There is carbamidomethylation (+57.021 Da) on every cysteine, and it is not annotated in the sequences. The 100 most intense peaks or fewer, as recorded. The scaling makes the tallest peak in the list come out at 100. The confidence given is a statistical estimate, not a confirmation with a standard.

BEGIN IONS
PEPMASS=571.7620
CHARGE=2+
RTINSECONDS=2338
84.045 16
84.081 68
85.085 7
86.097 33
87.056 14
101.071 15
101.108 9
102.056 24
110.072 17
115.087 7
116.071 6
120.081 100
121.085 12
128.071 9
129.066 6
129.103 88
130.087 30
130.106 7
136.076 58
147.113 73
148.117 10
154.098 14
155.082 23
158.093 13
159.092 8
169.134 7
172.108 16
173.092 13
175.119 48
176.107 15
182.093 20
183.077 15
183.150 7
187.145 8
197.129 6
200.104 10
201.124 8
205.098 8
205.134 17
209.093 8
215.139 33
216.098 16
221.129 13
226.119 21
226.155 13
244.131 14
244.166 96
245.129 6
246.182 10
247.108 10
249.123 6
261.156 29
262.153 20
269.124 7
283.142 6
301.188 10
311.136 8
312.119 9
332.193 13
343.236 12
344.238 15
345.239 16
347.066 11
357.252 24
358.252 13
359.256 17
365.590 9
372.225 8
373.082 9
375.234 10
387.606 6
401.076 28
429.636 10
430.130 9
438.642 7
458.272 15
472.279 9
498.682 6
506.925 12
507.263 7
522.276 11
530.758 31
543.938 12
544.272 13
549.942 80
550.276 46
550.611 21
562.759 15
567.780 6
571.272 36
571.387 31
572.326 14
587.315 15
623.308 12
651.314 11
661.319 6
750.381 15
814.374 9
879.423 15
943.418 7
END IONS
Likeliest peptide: QAEYEM(+15.99)ISR
Confidence: 99%
Modified residues: oxidation on M6
Formula: C47H75N13O18S
Calculated mass: 1141.5074 Da
Error: +1.8 ppm
Labelled peaks:
- immonium Y, 136.076
- y1, 175.119
- immonium L/I, 86.097
- immonium E, 102.056
- y2, 262.153
- b2-18, 182.093
- immonium E-18, 84.045
- a2, 172.108
- y7-64, 879.423
- a1, 101.071
- b2-17, 183.077
- y6-64, 750.381
- prec-18^2, 562.759
- y5-64, 587.315
- y4-64, 458.272
- y1-17, 158.093
- y5, 651.314
- y4, 522.276
- y3, 375.234
- b2, 200.104
- y6, 814.374
- b3-17, 312.119
- b3-18, 311.136
- y7, 943.418
- y2-17, 245.129

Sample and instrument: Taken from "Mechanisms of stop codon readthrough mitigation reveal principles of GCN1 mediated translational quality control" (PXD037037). The study's record names Caenorhabditis elegans and Homo sapiens. The enzyme used for digestion was trypsin. Acquisition: HCD on Q Exactive HF.